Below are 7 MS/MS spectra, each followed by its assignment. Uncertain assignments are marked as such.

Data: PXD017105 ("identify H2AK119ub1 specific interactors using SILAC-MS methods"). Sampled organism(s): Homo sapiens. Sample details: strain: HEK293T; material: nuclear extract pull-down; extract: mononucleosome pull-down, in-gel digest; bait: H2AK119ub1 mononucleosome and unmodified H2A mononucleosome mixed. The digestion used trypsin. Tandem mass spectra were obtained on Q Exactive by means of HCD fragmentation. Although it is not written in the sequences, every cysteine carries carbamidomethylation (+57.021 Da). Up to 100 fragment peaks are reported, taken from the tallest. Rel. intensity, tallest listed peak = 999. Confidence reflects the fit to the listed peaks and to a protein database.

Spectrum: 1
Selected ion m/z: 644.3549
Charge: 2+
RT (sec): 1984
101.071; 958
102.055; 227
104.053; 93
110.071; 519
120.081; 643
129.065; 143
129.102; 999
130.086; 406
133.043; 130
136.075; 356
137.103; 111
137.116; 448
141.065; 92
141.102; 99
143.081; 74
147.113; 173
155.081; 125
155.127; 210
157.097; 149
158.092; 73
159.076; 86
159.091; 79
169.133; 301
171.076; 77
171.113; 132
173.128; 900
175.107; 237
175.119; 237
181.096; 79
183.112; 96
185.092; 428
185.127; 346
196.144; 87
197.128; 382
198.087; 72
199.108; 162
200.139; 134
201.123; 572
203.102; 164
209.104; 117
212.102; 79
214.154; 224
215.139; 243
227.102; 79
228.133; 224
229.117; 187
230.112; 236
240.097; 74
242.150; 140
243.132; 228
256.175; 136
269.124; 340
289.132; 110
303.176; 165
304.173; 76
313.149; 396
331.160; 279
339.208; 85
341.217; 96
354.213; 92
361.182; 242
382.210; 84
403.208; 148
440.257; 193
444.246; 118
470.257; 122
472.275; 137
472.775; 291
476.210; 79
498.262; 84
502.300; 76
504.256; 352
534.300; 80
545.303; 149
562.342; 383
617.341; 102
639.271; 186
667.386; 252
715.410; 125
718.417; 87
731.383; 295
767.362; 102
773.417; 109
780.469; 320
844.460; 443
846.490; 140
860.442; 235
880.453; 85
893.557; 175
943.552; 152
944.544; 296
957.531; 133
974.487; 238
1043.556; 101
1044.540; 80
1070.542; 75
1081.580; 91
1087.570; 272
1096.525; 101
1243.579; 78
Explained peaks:
155.127: y1
256.175: y2
403.208: y3
504.256: y4
617.341: y5
731.383: y6
844.460: y7
203.102: b2
331.160: b3
444.246: b4
137.116: y1-18
339.208: y3-64
440.257: y4-64
667.386: y6-64
780.469: y7-64
893.557: y8-64
534.300: y9-18^2
185.092: b2-18
313.149: b3-18
175.107: a2
101.071: imm Q
104.053: imm M
Plausible peptides:
#1 TTQIINITM[+15.9949]TK[+8.0142] | very high, 99%

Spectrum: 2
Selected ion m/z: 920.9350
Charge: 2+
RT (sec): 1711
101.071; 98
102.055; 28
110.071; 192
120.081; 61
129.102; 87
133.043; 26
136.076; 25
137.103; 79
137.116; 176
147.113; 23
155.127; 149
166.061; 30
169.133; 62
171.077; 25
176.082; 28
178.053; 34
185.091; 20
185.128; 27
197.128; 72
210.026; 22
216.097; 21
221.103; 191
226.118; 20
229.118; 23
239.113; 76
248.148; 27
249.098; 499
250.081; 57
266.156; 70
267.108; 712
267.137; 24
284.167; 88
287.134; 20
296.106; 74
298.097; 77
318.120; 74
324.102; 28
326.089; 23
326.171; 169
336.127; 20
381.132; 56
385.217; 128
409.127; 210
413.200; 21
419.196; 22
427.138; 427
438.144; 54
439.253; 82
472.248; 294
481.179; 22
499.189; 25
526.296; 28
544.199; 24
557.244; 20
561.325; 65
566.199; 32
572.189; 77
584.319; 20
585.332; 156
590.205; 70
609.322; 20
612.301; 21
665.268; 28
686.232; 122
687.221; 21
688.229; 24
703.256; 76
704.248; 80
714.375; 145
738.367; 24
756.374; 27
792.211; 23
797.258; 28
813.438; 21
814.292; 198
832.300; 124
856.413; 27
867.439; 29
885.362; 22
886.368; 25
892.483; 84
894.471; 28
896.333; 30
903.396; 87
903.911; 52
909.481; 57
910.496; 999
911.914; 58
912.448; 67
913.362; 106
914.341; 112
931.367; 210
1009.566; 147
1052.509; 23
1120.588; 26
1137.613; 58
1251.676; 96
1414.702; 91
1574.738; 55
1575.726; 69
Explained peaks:
155.127: y1
284.167: y2
385.217: y3
472.248: y4
585.332: y5
714.375: y6
813.438: y7
910.496: y8
1009.566: y9
1137.613: y10
1251.676: y11
1574.738: y13
856.413: y14^2
267.108: b2
427.138: b3
590.205: b4
704.248: b5
832.300: b6
931.367: b7
137.116: y1-18
266.156: y2-18
892.483: y8-18
1120.588: y10-17
249.098: b2-18
409.127: b3-18
572.189: b4-18
686.232: b5-18
687.221: b5-17
814.292: b6-18
913.362: b7-18
914.341: b7-17
102.055: a1
239.113: a2
911.914: p-18^2
169.133: int. VP-28
197.128: int. VP
229.118: int. VE
296.106: int. CY-28
298.097: int. HC
324.102: int. CY
326.171: int. PVE
438.144: int. CYN
439.253: int. PVEL
566.199: int. CYNQ
101.071: imm Q
110.071: imm H
133.043: imm C(cam)
136.076: imm Y
Plausible peptides:
#1 EHCYNQVPVELSTEK[+8.0142] | very high, 99%

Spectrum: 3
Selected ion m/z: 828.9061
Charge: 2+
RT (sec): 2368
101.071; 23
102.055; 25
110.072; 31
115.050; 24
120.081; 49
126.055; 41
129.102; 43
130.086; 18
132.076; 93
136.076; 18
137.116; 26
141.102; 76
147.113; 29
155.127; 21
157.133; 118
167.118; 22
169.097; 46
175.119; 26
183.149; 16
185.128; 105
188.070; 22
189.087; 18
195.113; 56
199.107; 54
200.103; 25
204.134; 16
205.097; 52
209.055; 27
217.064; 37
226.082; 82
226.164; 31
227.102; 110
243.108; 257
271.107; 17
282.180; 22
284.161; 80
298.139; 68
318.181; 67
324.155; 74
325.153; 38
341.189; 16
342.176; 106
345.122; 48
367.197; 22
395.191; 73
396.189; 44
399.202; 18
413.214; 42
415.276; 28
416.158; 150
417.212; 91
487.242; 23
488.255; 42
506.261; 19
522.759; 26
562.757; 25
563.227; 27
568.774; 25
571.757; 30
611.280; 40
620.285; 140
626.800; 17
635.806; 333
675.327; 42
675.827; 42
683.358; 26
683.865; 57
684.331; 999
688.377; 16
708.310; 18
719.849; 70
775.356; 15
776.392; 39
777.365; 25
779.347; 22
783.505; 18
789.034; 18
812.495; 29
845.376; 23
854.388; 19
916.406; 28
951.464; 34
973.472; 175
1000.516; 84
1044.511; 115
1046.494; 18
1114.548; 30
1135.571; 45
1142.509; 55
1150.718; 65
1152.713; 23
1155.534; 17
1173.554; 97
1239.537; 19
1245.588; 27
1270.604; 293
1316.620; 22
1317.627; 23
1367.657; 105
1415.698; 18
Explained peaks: no ion series assigned
Plausible peptides: none found

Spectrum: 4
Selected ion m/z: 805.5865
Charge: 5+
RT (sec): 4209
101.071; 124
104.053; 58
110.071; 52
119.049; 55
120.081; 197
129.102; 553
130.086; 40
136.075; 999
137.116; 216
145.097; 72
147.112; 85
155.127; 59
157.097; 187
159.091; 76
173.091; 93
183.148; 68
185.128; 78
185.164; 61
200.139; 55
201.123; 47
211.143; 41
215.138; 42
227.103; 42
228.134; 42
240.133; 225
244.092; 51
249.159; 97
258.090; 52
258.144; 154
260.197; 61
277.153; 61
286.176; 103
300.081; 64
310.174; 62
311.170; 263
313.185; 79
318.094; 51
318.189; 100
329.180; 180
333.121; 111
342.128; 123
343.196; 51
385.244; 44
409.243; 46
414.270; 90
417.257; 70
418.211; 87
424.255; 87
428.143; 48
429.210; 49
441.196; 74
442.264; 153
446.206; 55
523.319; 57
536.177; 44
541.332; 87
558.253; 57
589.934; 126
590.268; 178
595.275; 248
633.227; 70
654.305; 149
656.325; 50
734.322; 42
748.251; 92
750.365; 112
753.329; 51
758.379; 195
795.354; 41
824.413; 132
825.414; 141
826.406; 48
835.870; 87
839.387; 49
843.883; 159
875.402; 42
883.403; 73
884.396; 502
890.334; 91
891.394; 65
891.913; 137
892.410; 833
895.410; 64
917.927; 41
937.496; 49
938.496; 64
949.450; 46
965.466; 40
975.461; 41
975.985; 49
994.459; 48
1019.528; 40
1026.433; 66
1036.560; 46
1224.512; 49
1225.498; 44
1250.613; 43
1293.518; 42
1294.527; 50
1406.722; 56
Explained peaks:
155.127: y1
318.189: y2
417.257: y3
758.379: y6
1036.560: y9
795.354: y13^2
843.883: y14^2
892.410: y15^2
595.275: y15^3
157.097: b2
258.144: b3
329.180: b4
442.264: b5
541.332: b6
1406.722: b14
825.414: b16^2
137.116: y1-18
1019.528: y9-17
883.403: y15-18^2
240.133: b3-18
311.170: b4-18
424.255: b5-18
523.319: b6-18
917.927: b18-17^2
129.102: a2
414.270: a5
145.097: int. TA-28
173.091: int. TA
183.148: int. LP-28
185.128: int. AL
201.123: int. VT
211.143: int. LP
227.103: int. PE
244.092: int. QD
249.159: int. LY-28
258.090: int. PC
277.153: int. LY
286.176: int. TAL
300.081: int. DDS-18
318.094: int. DDS
342.128: int. PED
385.244: int. VTAL
441.196: int. PEDV
536.177: int. PCYD
633.227: int. PPCYD
101.071: imm Q
110.071: imm H
136.075: imm Y
Plausible peptides:
#1 GVTALVSDAIHNDLQDDSLYLPPCYDDAAK[+8.0142]PEDVYK[+8.0142] | high, 90%

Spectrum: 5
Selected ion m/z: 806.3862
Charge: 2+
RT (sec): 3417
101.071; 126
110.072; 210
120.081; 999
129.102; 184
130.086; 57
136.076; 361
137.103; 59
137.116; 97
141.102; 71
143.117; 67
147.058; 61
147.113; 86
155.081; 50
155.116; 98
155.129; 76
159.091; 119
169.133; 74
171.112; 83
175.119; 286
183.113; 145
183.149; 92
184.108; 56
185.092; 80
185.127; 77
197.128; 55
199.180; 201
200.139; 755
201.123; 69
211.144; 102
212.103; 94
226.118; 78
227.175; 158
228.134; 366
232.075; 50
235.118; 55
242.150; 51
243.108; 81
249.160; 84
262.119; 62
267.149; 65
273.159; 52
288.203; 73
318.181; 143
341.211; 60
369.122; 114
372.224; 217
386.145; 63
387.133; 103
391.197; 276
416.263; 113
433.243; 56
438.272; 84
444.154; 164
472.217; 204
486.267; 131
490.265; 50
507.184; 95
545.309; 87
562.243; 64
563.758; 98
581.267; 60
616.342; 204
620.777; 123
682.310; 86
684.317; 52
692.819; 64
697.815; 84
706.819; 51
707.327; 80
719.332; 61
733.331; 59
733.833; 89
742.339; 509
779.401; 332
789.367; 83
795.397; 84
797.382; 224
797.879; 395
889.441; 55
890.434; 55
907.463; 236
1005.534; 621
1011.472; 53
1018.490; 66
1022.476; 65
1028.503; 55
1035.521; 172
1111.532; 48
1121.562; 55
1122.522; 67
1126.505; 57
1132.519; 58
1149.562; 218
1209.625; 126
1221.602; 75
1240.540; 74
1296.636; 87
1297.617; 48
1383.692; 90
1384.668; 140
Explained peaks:
147.113: y1
372.224: y4
486.267: y5
1122.522: y10
692.819: y12^2
228.134: b2
391.197: b3
490.265: b4
1011.472: b8
1126.505: b9
1240.540: b10
129.102: y1-18
130.086: y1-17
201.123: y2-17
684.317: y12-17^2
200.139: a2
797.382: p-18^2
797.879: p-17^2
226.118: int. PGA
101.071: imm Q
136.076: imm Y
Plausible peptides:
#1 NIYVLQELDNPGAK plus a calcium ion in place of two protons (+37.947 Da), site not determined | high, 90%

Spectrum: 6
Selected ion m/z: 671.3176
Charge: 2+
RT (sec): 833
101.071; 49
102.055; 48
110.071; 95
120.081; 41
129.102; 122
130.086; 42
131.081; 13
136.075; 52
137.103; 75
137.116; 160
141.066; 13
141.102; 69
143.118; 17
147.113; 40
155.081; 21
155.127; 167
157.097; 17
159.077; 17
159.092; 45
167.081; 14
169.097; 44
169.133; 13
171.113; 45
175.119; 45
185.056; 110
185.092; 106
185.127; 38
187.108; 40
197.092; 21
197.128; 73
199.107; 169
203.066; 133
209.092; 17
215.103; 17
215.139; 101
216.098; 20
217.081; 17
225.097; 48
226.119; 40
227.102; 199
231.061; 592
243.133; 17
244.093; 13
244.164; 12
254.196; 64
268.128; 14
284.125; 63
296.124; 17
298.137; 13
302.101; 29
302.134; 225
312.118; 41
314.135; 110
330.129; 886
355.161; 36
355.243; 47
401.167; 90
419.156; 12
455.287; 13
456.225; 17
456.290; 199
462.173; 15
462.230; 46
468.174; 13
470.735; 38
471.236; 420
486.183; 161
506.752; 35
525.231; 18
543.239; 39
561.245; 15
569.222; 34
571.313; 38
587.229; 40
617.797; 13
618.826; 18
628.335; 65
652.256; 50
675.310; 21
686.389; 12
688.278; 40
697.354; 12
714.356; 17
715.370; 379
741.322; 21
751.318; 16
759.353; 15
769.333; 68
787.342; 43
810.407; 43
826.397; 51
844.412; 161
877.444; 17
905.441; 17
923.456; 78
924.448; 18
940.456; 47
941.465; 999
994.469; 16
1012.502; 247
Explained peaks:
155.127: y1
254.196: y2
355.243: y3
456.290: y4
571.313: y5
628.335: y6
715.370: y7
844.412: y8
941.465: y9
471.236: y9^2
1012.502: y10
506.752: y10^2
231.061: b2
330.129: b3
401.167: b4
137.116: y1-18
697.354: y7-18
826.397: y8-18
923.456: y9-18
462.230: y9-18^2
312.118: b3-18
203.066: a2
302.134: a3
141.102: int. AP-28
143.118: int. VA-28
169.097: int. AP
171.113: int. VA
187.108: int. DV-28
199.107: int. PE-28
209.092: int. PE-18
215.103: int. DV
217.081: int. ES
227.102: int. PE
296.124: int. PES-18
298.137: int. APE
314.135: int. PES
486.183: int. PESGD
587.229: int. PESGDT
102.055: imm E
Plausible peptides:
#1 DDVAPESGDTTVK[+8.0142] | very high, 99%

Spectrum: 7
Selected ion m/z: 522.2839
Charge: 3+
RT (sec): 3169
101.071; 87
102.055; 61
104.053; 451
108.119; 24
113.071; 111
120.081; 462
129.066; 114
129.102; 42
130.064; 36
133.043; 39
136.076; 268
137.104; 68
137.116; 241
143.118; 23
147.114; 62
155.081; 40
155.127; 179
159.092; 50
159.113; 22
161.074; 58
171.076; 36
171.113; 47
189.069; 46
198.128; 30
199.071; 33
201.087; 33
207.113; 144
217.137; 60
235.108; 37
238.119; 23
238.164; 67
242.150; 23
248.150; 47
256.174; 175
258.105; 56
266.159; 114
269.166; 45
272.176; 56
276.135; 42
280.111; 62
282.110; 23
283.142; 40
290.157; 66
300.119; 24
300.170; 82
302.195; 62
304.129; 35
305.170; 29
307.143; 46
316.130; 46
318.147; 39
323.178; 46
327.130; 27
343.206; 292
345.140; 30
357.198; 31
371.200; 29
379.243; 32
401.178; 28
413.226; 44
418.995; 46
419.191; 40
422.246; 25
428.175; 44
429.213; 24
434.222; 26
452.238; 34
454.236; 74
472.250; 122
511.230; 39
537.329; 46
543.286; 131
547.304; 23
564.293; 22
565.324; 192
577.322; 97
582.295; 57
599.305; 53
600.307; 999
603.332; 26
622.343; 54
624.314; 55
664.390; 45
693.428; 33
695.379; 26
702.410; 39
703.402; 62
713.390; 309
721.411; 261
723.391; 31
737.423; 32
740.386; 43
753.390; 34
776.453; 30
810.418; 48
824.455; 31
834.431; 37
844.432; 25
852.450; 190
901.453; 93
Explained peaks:
155.127: y1
256.174: y2
343.206: y3
472.250: y4
543.286: y5
600.307: y6
713.390: y7
357.198: y7^2
844.432: y8
901.453: y9
266.159: b2
452.238: b3
565.324: b4
664.390: b5
721.411: b6
852.450: b7
547.304: b10^2
137.116: y1-18
454.236: y4-18
582.295: y6-18
695.379: y7-18
248.150: b2-18
703.402: b6-18
238.164: a2
537.329: a4
824.455: a7
101.071: int. GA-28
129.066: int. GA
143.118: int. LG-28
161.074: int. GM-28
171.113: int. LG
189.069: int. GM
201.087: int. AE
242.150: int. LGA
272.176: int. WL-28
300.170: int. WL
316.130: int. EW
345.140: int. GAES
429.213: int. EWL
102.055: imm E
104.053: imm M
159.092: imm W
Plausible peptides:
#1 K[+8.0142]EWLVGMLGAESTK[+8.0142] | very high, 99%